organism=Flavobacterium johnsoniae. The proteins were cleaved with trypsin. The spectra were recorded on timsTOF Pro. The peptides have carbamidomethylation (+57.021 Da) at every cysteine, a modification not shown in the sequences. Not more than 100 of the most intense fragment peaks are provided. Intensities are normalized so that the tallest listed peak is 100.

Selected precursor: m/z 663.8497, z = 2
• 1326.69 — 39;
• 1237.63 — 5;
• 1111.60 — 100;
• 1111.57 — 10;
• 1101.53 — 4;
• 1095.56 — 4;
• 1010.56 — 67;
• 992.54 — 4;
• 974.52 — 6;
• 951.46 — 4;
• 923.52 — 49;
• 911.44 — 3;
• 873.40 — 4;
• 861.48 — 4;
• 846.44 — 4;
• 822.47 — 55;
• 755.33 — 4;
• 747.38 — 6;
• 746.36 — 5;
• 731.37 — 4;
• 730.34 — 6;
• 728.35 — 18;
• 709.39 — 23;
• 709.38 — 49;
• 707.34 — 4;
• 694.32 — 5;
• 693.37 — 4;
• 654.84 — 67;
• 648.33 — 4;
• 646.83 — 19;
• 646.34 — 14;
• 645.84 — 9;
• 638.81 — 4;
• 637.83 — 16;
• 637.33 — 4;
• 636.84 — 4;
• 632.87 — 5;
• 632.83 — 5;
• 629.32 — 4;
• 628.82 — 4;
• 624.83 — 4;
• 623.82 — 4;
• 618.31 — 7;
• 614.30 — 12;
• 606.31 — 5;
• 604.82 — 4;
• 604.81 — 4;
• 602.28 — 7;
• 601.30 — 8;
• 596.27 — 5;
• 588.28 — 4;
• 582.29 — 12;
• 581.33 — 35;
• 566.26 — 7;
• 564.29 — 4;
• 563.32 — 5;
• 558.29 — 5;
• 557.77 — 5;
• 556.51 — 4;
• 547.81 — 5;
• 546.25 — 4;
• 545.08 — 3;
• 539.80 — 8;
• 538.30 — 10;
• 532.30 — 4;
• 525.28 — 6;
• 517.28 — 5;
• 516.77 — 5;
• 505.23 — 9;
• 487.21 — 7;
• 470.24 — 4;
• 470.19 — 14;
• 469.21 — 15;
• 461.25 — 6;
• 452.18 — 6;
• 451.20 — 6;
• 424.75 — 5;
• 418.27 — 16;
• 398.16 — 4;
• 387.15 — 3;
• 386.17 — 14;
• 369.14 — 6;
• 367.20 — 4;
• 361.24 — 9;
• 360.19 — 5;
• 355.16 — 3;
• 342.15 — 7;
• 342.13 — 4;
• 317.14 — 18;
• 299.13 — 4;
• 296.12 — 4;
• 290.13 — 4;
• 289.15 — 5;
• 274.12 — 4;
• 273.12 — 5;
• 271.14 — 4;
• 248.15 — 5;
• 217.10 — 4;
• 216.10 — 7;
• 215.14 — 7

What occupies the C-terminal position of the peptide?
Lysine, symbol K.

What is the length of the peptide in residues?
The peptide is 12 residues long.

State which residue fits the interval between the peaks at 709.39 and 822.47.
With a residue mass of 113.08, leucine or isoleucine (L/I) matches the gap of 113.08.

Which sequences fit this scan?
TNTSTIQYGLTK
Conf.: 0.99

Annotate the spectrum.
b2 (216.10), a3 (289.15), internal TST (290.13), b3-H2O (299.13), b3 (317.14), y3 (361.24), b4-H2O (386.17), b4-NH3 (387.15), y4 (418.27), b5-H2O (487.21), b5 (505.23), y5-H2O (563.32), y5-NH3 (564.29), y5 (581.33), y11-NH3 2+ (604.81), b6 (618.31), prec-H2O 2+ (654.84), y6 (709.39), b7-H2O (728.35), b7 (746.36), y7 (822.47), y8 (923.52), y9-H2O (992.54), y9 (1010.56), y10 (1111.60), prec (1326.69)